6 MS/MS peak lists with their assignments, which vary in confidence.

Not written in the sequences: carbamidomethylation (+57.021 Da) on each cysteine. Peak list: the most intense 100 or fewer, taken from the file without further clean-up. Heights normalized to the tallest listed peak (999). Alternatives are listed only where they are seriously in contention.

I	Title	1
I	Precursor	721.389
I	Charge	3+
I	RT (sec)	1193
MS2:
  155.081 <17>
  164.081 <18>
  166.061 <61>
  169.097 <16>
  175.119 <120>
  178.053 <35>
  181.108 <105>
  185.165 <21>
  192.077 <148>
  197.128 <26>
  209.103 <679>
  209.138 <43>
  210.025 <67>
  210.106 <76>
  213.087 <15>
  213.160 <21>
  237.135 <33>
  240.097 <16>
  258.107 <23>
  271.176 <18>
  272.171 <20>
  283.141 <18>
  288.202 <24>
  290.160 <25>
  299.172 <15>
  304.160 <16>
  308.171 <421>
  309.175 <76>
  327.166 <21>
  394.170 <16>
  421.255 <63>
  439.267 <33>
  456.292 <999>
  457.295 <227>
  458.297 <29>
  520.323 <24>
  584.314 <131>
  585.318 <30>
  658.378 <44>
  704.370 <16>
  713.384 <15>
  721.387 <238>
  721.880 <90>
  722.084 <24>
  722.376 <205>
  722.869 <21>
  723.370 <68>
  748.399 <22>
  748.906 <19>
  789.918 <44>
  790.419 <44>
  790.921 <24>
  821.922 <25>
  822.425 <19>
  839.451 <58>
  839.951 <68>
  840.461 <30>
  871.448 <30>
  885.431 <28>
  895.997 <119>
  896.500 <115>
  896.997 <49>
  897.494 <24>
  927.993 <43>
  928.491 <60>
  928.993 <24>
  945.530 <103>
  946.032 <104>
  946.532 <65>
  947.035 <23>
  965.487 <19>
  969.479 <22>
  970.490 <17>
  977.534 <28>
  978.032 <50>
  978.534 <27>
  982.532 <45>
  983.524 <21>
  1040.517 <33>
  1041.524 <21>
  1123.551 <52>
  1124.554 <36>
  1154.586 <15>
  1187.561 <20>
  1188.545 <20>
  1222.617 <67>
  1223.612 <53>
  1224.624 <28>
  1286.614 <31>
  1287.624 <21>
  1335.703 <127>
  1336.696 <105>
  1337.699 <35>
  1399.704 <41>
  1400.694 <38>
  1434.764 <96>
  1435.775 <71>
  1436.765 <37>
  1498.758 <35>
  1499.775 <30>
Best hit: AHVIVM[+15.9949]AATNRPNSIDPALR (99%)
Elemental formula: C92H156N30O28S | Neutral mass: 2161.145 Da
Assigned peaks:
169.097,int. PA
175.119,y1
181.108,a2
185.165,int. VI-CO
209.103,b2
209.138,int. HV-CO
210.106,b2 isotope
213.087,int. DP
213.160,int. VI
237.135,int. HV
271.176,y2-NH3
288.202,y2
290.160,b3-H2O
308.171,b3
309.175,b3 isotope
421.255,b4
439.267,y4-NH3
456.292,y4
457.295,y4 isotope
458.297,y4 2nd isotope
520.323,b5
704.370,y13-NH3 2+
721.387,p 3+
748.399,y14 2+
748.906,y14 2+ isotope
789.918,y15-CH4SO 2+
790.419,y15-CH4SO 2+ isotope
790.921,y15-CH4SO 2+ 2nd isotope
821.922,y15 2+
822.425,y15 2+ isotope
839.451,y16-CH4SO 2+
839.951,y16-CH4SO 2+ isotope
871.448,y16 2+
895.997,y17-CH4SO 2+
896.500,y17-CH4SO 2+ isotope
896.997,y17-CH4SO 2+ 2nd isotope
897.494,y17-CH4SO 2+ 3rd isotope
927.993,y17 2+
928.491,y17 2+ isotope
928.993,y17 2+ 2nd isotope
945.530,y18-CH4SO 2+
946.032,y18-CH4SO 2+ isotope
946.532,y18-CH4SO 2+ 2nd isotope
947.035,y18-CH4SO 2+ 3rd isotope
977.534,y18 2+
978.032,y18 2+ isotope
978.534,y18 2+ 2nd isotope
982.532,y9
1335.703,y12-H2O
1336.696,y12-H2O isotope
1337.699,y12-H2O 2nd isotope

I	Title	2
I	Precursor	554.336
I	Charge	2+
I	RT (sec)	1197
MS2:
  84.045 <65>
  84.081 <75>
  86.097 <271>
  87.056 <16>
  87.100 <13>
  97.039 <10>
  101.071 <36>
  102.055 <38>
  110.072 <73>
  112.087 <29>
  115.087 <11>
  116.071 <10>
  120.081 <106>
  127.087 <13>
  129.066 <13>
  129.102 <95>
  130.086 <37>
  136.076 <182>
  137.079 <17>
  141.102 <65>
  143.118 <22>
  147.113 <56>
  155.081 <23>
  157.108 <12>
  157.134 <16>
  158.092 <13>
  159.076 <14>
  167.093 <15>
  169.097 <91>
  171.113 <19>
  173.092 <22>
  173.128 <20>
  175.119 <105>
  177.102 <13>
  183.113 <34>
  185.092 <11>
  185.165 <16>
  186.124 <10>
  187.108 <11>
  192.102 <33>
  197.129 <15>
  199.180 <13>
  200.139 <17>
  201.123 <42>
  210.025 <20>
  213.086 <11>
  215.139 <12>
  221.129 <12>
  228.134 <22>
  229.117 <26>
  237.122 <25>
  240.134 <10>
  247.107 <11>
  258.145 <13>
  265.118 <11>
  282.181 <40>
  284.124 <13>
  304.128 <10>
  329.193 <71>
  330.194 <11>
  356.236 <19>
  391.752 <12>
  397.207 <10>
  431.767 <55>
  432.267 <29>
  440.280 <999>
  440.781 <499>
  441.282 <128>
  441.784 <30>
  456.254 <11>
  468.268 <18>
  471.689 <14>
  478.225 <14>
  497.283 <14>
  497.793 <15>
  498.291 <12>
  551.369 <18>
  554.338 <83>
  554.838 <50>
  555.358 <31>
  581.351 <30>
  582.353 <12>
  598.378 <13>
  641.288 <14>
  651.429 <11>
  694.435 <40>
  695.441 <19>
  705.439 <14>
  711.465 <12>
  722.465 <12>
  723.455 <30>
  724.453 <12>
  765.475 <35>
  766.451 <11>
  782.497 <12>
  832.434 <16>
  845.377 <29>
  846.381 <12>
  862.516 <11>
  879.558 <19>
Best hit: LDPALIRPGR (30%); LDPALLRPGR (30%); IDPAILRPGR (30%)
Neutral mass: 1106.657 Da
Assigned peaks (top candidate):
86.097,imm(L/I)
87.100,imm(L/I) isotope
112.087,imm(R-NH3)
127.087,int. PG-CO
141.102,int. PA-CO
155.081,int. PG
157.108,y1-H2O
158.092,y1-NH3
169.097,int. PA
175.119,y1
185.092,int. DP-CO
201.123,a2
213.086,int. DP
229.117,b2
282.181,int. PAL
284.124,int. DPA
329.193,y3
330.194,y3 isotope
356.236,y6 2+
391.752,y7 2+
397.207,b4
431.767,y8-NH3 2+
432.267,y8-NH3 2+ isotope
440.280,y8 2+
440.781,y8 2+ isotope
441.282,y8 2+ 2nd isotope
441.784,y8 2+ 3rd isotope
468.268,y4-NH3
497.793,y9 2+
498.291,y9 2+ isotope
551.369,int. PALIR
554.338,p 2+
554.838,p 2+ isotope
581.351,y5-NH3
582.353,y5-NH3 isotope
598.378,y5
694.435,y6-NH3
695.441,y6-NH3 isotope
711.465,y6
765.475,y7-NH3
782.497,y7
862.516,y8-NH3
879.558,y8

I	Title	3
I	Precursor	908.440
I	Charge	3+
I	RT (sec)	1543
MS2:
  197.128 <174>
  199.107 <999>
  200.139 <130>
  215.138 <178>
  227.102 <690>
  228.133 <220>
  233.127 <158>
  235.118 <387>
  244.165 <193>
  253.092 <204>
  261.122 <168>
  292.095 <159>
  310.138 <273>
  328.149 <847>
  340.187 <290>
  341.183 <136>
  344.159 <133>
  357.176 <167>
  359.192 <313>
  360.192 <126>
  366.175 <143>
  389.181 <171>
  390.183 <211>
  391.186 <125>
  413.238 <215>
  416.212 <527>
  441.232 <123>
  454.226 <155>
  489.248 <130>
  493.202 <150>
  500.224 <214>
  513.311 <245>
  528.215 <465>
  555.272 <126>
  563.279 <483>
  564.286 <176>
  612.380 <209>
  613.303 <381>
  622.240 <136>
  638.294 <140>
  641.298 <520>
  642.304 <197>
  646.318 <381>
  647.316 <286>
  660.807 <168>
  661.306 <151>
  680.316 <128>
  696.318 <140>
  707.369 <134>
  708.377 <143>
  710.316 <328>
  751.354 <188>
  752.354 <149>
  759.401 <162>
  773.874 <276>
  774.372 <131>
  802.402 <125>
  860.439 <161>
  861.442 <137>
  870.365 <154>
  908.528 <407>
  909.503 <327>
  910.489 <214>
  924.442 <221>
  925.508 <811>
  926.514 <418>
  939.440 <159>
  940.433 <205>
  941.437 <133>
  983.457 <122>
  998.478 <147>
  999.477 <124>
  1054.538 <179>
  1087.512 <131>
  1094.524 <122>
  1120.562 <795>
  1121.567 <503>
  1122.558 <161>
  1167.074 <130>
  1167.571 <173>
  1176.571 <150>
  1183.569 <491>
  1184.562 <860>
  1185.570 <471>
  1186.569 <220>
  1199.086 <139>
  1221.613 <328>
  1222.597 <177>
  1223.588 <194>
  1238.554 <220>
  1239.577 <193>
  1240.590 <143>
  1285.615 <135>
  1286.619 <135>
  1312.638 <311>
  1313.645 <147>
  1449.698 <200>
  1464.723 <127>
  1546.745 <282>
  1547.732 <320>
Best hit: TPELNLDQFHDKTPYTIM[+15.9949]FGPDK (99%)
Elemental formula: C123H183N29O39S | Neutral mass: 2722.298 Da
Assigned peaks:
199.107,b2
310.138,b3-H2O
328.149,b3
340.187,int. PEL
341.183,y3-H2O
357.176,int. ELN
359.192,y3
360.192,y3 isotope
413.238,a4
416.212,y4
441.232,b4
454.226,int. PELN
528.215,int. DQFH
555.272,b5
563.279,y5
564.286,y5 isotope
646.318,y6-CH4SO
647.316,y6-CH4SO isotope
707.369,y12 2+
710.316,y6
759.401,y7-CH4SO
924.442,y8
998.478,b17-H2O 2+
1087.512,y9
1120.562,y10-CH4SO
1121.567,y10-CH4SO isotope
1184.562,y10
1185.570,y10 isotope
1186.569,y10 2nd isotope
1221.613,y11-CH4SO
1222.597,b21-H2O 2+
1285.615,y11
1286.619,y11 isotope

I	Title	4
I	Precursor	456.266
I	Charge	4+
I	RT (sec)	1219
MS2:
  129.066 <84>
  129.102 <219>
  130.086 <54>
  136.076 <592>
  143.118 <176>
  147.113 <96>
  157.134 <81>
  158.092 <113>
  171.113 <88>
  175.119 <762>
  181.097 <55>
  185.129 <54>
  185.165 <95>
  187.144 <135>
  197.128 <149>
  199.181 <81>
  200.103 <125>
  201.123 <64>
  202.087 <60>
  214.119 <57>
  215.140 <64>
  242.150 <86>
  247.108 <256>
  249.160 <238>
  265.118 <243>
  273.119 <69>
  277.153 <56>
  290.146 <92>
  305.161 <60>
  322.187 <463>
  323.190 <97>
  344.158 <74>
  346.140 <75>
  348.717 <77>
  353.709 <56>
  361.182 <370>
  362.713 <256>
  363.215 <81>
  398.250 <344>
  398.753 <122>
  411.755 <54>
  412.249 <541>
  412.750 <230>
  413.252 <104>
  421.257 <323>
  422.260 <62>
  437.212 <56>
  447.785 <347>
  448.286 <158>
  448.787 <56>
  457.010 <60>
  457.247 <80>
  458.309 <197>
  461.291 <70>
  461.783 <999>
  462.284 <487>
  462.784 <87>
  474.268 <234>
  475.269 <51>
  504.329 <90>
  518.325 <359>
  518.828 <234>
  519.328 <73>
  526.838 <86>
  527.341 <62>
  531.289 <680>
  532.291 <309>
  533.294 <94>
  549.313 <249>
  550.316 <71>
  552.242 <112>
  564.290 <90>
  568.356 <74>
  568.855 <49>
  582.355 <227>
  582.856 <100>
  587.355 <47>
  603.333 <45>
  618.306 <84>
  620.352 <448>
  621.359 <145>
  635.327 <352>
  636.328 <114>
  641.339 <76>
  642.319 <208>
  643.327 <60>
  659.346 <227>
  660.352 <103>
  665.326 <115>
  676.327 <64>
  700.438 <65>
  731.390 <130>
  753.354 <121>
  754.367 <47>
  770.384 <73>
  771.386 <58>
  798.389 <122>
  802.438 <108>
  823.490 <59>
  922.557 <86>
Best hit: RRPLNSVVLQQGLADR (99%)
Elemental formula: C77H136N28O23 | Neutral mass: 1821.035 Da
Assigned peaks:
143.118,int. GL-CO
157.134,int. LA-CO
158.092,y1-NH3
171.113,int. GL
175.119,y1
181.097,y3 2+
185.129,int. LA
242.150,int. LQ
273.119,y2-NH3
290.146,y2
344.158,y3-NH3
353.709,b6-H2O 2+
361.182,y3
362.713,b6 2+
363.215,b6 2+ isotope
412.249,b7 2+
412.750,b7 2+ isotope
413.252,b7 2+ 2nd isotope
461.783,b8 2+
462.284,b8 2+ isotope
462.784,b8 2+ 2nd isotope
474.268,y4
475.269,y4 isotope
518.325,b9 2+
518.828,b9 2+ isotope
519.328,b9 2+ 2nd isotope
531.289,y5
532.291,y5 isotope
533.294,y5 2nd isotope
582.355,b10 2+
582.856,b10 2+ isotope
641.339,y6-H2O
642.319,y6-NH3
643.327,y6-NH3 isotope
659.346,y6
660.352,y6 isotope
770.384,y7-NH3
771.386,y7-NH3 isotope
823.490,b7
922.557,b8

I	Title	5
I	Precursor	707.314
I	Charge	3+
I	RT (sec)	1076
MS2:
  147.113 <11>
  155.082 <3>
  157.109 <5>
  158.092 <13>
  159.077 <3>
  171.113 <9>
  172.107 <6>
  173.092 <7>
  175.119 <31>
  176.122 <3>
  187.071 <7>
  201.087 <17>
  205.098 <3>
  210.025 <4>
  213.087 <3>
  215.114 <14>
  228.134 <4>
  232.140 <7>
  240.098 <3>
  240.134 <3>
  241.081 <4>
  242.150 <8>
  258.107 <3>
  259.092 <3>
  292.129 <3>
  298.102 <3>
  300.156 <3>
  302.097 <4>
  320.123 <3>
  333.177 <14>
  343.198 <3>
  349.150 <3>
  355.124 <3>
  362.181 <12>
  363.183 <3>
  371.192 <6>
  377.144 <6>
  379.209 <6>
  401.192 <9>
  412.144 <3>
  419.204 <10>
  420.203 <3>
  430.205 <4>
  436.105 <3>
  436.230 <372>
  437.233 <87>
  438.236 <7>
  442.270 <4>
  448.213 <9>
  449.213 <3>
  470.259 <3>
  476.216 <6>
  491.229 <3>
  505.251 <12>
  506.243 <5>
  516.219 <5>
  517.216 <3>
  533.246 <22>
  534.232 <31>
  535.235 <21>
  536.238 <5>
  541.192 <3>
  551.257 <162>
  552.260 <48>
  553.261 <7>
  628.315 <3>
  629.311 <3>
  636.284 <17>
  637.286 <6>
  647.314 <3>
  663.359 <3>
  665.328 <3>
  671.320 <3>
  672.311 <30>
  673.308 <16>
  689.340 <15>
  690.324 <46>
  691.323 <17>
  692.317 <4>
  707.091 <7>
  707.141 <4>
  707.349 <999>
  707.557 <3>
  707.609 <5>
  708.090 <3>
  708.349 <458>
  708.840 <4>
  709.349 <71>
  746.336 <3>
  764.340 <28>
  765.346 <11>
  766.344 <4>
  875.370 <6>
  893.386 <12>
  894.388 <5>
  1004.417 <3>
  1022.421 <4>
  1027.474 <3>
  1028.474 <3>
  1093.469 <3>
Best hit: GLAEVQQDGEAEEGATSDGEK (90%)
Elemental formula: C84H134N24O40 | Neutral mass: 2118.920 Da
Assigned peaks:
147.113,y1
171.113,b2
242.150,b3
333.177,y3
343.198,a4
371.192,b4
470.259,b5
636.284,y6
637.286,y6 isotope
746.336,y8-H2O
764.340,y8
765.346,y8 isotope
766.344,y8 2nd isotope
875.370,y17 2+
893.386,y9
894.388,y9 isotope
1004.417,y10-H2O
1022.421,y10
1027.474,b10
1028.474,b10 isotope
1093.469,y11

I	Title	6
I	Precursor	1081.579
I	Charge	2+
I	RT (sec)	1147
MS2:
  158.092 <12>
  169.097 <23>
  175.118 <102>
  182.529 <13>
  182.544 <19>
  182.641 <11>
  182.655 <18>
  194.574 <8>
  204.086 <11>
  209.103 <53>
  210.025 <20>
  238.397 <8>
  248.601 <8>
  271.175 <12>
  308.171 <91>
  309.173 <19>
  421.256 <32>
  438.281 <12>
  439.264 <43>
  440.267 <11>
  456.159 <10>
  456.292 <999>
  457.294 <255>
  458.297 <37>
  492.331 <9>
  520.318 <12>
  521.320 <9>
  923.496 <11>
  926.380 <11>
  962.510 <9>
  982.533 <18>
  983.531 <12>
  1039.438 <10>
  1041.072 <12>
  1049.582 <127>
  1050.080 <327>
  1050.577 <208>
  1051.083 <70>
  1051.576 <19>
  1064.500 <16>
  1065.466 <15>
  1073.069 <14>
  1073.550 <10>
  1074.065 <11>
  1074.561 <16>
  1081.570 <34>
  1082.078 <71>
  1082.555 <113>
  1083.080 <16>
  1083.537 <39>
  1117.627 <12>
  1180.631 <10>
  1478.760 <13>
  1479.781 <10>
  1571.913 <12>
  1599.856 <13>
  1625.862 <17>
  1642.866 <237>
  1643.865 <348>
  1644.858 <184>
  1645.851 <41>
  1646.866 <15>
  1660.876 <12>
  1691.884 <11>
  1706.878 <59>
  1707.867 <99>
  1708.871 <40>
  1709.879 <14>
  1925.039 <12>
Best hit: AHVIVM[+15.9949]AATNRPNSIDPALR (90%)
Elemental formula: C92H156N30O28S | Neutral mass: 2161.143 Da
Assigned peaks:
158.092,y1-NH3
169.097,int. PA
175.118,y1
209.103,b2
271.175,y2-NH3
308.171,b3
309.173,b3 isotope
421.256,b4
438.281,y4-H2O
439.264,y4-NH3
440.267,y4-NH3 isotope
456.292,y4
457.294,y4 isotope
458.297,y4 2nd isotope
492.331,a5
520.318,b5
982.533,y9
983.531,y9 isotope
1049.582,p-CH4SO 2+
1073.069,p-NH3 2+
1180.631,b11
1478.760,b14
1642.866,y15
1643.865,y15 isotope
1644.858,y15 2nd isotope
1645.851,y15 3rd isotope
1706.878,b16
1707.867,b16 isotope
1708.871,b16 2nd isotope
1709.879,b16 3rd isotope

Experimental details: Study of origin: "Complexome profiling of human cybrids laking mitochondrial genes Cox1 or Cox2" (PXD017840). Sample from Homo sapiens. Complexome profiling asks how mitochondrial respiratory chain complexes and supercomplexes depend on each other structurally. Proteins were proteolysed with trypsin. For these measurements the instrument was Q Exactive and fragmentation was done by HCD.